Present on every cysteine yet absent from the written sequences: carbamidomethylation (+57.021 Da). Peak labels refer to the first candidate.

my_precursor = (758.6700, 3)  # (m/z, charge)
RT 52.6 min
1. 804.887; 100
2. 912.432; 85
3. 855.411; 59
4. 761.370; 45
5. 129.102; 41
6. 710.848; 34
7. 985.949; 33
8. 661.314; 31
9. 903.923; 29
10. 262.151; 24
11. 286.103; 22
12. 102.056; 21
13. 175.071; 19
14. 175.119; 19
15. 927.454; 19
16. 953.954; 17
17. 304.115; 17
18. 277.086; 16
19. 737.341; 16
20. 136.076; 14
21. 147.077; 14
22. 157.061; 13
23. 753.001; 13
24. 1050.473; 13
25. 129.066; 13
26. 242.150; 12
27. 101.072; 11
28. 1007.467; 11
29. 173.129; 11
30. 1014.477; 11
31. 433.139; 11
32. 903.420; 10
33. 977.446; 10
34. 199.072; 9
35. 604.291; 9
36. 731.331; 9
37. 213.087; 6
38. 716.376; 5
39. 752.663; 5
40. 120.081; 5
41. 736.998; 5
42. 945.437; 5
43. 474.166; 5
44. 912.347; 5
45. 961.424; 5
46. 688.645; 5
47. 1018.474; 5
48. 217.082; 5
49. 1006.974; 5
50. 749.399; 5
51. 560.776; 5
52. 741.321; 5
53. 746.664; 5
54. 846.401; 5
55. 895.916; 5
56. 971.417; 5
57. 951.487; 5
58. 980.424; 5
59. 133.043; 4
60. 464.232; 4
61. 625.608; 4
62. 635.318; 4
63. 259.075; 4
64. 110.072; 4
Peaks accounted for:
y(1) +R	175.119
y(2) +S	262.151
y(5) +LME	635.318
y(9)²⁺	560.776
y(10)²⁺ +S	604.291
y(11)²⁺ +N	661.314
y(12)²⁺ +V	710.848
y(13)²⁺ +T	761.370
y(14)²⁺ +S	804.887
y(15)²⁺ +T	855.411
y(16)²⁺ +N	912.432
y(17)²⁺ +M[+15.9949]	985.949
y(18)²⁺ +E	1050.473
b(2) +SS	175.071
b(3) +E	304.115
y(15)-H2O²⁺	846.401
y(16)-H2O²⁺	903.420
y(16)-NH3²⁺	903.923
y(17)-CH4SO²⁺	953.954
y(17)-NH3²⁺	977.446
y(18)-CH4SO²⁺	1018.474
b(2)-H2O	157.061
b(3)-H2O	286.103
b(4)-H2O	433.139
a(2)	147.077
precursor-CH4SO³⁺	737.341
precursor-H2O³⁺	752.663
precursor-NH3³⁺	753.001
int(SE-H2O)	199.072
int(SE)	217.082
int(EM[+15.9949]-H2O)	259.075
int(EM[+15.9949])	277.086
imm. E	102.056
Best match: SSEM[+15.9949]NTSTVNSAREELMESR 0.99
Chemical formula: C87H148N28O39S2; Calculated mass: 2272.9900 Da; Intensity explained: 74%; Bonds covered: 13 of 19; Organism: Homo sapiens

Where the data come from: The sample was obtained from Homo sapiens. Sample conditions: strain: K562; material: nuclear fraction; extract: total protein; method: nanoLC-MS/MS Q Exactive Plus, data-dependent. Acquired with HCD fragmentation.